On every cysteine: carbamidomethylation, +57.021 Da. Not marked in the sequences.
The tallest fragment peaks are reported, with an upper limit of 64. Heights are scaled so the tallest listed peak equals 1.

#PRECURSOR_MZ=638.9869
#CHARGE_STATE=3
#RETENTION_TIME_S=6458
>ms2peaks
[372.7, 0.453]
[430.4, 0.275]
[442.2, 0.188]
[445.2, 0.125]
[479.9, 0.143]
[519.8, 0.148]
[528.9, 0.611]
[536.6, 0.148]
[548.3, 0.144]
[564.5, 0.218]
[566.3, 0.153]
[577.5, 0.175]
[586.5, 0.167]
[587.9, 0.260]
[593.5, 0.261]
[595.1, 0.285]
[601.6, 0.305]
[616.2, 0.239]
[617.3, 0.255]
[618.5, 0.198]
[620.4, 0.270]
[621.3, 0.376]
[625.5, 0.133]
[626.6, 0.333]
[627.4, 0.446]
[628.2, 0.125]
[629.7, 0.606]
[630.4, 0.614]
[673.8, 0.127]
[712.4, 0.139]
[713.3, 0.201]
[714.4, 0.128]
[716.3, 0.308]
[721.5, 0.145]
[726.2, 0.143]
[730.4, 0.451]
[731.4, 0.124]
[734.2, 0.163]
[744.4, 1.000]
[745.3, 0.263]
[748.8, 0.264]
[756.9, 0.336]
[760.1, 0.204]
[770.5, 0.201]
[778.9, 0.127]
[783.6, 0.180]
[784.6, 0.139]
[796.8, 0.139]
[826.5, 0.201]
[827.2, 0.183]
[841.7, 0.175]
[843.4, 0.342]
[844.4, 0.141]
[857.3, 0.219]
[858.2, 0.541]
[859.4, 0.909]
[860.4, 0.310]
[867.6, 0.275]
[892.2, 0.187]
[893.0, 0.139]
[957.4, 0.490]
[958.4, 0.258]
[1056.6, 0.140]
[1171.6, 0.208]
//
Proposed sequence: TGTVEEILNVDPVQHTY - secure, 99%
Elemental formula: C84H131N21O30 | Precursor mass error: +0.9 ppm | Intensity explained: 43% | Bond coverage: 9 of 16 | Organism: Homo sapiens | Neutral mass: 1913.939 Da
What each peak is: y6²⁺ at 372.7, y7²⁺ at 430.4, y8²⁺ at 479.9, b10-H2O²⁺ at 519.8, b10²⁺ at 528.9, y4 at 548.3, b11²⁺ at 586.5, y10²⁺ at 593.5, b6 at 617.3, b7-H2O at 712.4, b7 at 730.4, b7 isotope at 731.4, y6 at 744.4, y6 isotope at 745.3, y13²⁺ at 778.9, b8 at 843.4, b8 isotope at 844.4, y7 at 859.4, y7 isotope at 860.4, b16²⁺ at 867.6, b9 at 957.4, b10 at 1056.6, b11 at 1171.6

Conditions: Taxonomy: Homo sapiens. Sample details: method: Orbitrap Fusion Lumos, chymotrypsin digest, CID. Digestion of the proteins employed chymotrypsin. Ion dissociation was performed by CID. Fragments were measured at unit resolution, so match them within 0.5 m/z.